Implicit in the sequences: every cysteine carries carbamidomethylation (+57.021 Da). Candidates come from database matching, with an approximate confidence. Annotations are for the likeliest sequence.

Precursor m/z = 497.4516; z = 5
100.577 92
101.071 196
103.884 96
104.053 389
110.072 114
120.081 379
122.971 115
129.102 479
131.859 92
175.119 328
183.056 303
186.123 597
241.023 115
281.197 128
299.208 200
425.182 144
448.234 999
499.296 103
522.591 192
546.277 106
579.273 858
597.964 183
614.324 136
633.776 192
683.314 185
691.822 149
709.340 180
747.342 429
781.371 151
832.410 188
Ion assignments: 175.119: y1 +R, 448.234: y3 +CI, 579.273: y4 +M, 186.123: b2 +GK, 299.208: b3 +L, 709.340: b13++, 832.410: b15++ +FV, 597.964: b16+++ +Q, 281.197: b3-H2O, 101.071: Q immonium, 104.053: M immonium, 110.072: H immonium, 120.081: F immonium
Leading candidate: GKLPGQERPSDDHFVQIMCIR
Match confidence: 0.90
PTMs: only the fixed ones; Calculated mass: 2482.2209 Da; Precursor mass error: +0.3 ppm; Cleavages seen: 8 of 20; Protein match: Protein PAT1 homolog 1 (Patl1, Q3TC46); Organism: Mus musculus; Precursor neutral mass: 2482.222 Da; Order taken from the database: G1-K2, P4-H13, F14-V15, C19-I20

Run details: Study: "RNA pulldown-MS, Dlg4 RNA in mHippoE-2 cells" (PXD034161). The sample derives from Mus musculus. Experimental condition: strain: mHippoE-2; material: hippocampal cell line lysate; extract: RNA pulldown, streptavidin-agarose, biotin elution. The protease here was trypsin. The instrument in this experiment was Q Exactive HF.